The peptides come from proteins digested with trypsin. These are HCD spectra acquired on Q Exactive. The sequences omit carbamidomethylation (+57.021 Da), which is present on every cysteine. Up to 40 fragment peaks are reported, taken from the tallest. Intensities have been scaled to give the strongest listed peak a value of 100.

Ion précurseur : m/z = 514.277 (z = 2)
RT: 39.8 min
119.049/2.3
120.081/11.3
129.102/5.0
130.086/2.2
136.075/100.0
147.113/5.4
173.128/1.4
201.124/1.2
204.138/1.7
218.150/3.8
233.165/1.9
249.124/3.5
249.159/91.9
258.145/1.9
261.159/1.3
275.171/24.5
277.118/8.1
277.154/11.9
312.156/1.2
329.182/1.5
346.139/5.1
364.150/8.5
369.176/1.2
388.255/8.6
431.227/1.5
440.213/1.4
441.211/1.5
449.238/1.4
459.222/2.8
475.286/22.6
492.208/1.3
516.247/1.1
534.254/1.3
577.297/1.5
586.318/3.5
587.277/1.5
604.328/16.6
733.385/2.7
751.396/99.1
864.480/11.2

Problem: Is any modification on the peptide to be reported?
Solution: No, none to report.

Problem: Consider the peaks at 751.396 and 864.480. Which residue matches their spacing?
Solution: The residue matching the gap of 113.084 is leucine or isoleucine (L/I), residue mass 113.084.

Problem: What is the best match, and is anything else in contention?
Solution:
1. YIFESIGAK, near certain, 99%

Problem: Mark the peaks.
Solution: 136.075 [immonium Y], 751.396 [y(7)], 249.159 [a(2)], 275.171 [y(3)], 475.286 [y(5)], 604.328 [y(6)], 277.154 [b(2)], 120.081 [immonium F], 864.480 [y(8)], 388.255 [y(4)], 364.150 [FES internal], 277.118 [FE internal], 147.113 [y(1)], 346.139 [FES-H2O internal], 129.102 [y(1)-H2O], 218.150 [y(2)], 586.318 [y(6)-H2O], 249.124 [FE-CO internal], 733.385 [y(7)-H2O], 130.086 [y(1)-NH3], 233.165 [IF-CO internal], 258.145 [y(3)-NH3], 329.182 [SIGA internal], 261.159 [IF internal], 201.124 [y(2)-NH3]